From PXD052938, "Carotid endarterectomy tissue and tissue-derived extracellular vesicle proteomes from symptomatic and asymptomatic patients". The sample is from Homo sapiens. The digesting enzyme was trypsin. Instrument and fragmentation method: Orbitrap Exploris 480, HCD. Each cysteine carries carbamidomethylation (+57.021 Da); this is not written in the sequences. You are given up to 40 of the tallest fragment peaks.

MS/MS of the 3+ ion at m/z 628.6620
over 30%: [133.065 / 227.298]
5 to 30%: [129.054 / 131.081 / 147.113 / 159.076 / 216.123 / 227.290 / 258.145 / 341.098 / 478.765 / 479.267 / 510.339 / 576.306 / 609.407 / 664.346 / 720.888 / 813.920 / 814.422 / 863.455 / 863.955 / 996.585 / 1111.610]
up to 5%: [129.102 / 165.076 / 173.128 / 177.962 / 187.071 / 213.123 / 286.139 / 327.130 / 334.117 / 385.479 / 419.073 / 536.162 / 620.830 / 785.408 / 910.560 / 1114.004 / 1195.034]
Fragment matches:
147.113  y1
510.339  y4
609.407  y5
996.585  y9
1111.610  y10
620.830  y11++
664.346  y12++
720.888  y13++
785.408  y14++
813.920  y15++
863.455  y16++
159.076  b2
258.145  b3
129.102  y1-H2O
131.081  a2
286.139  internal VGE
863.955  y16++ iso1
Plausible peptides:
#1 SAVGELSEDSSNVVHLIK: secure, 99%
Molecular formula: C80H134N22O30
Calculated monoisotopic mass: 1882.9636 Da
Error: +0.3 ppm
Bond coverage: 11 of 17
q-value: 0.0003
Protein: Integrin beta-2 (ITGB2, P05107)
Protein positions: 340-357